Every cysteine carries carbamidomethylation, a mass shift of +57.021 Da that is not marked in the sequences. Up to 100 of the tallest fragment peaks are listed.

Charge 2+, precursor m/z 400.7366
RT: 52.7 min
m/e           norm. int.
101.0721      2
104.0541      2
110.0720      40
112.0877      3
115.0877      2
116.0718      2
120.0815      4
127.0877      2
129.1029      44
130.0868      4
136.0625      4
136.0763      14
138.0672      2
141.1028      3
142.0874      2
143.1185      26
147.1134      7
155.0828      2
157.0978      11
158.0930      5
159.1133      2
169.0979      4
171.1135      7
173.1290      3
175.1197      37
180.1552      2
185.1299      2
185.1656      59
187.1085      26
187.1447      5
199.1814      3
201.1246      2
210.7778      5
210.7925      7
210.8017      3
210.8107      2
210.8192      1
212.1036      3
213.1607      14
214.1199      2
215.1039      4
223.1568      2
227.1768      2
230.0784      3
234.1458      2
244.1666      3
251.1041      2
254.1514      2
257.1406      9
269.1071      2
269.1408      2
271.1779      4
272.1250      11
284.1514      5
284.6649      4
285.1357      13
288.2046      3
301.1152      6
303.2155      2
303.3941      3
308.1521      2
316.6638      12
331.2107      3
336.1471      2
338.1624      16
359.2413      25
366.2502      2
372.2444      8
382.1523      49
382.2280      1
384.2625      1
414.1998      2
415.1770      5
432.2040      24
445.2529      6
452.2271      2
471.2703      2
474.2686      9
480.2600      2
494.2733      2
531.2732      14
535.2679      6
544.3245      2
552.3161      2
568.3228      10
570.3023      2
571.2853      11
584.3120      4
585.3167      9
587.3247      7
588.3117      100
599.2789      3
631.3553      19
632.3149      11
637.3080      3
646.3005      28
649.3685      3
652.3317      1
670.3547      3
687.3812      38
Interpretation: IVNDAIR
How sure: secure
Chemical formula: C34H61N11O11; Error: +4.3 ppm; Intensity explained: 36%; Backbone bonds with an ion: 6 of 6; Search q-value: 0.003; Protein match: Isocitrate dehydrogenase (NAD(+)) 3 non-catalytic subunit gamma, isoform A (Idh3g, Q8MT18); Protein positions: 359-365; Specificity: one end was not made by the enzyme
Interpreted peaks:
mz,ion
112.0877,imm(R-NH3)
158.0930,y1-NH3+
175.1197,y1+
185.1656,a2+
213.1607,b2+
271.1779,y2-NH3+
288.2046,y2+
301.1152,int NDA
359.2413,y3+
414.1998,int NDAI
474.2686,y4+
570.3023,y5-H2O+
571.2853,y5-NH3+
588.3117,y5+
670.3547,y6-NH3+
687.3812,y6+

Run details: Organism: Drosophila melanogaster. Digest: trypsin. Ions fragmented via HCD.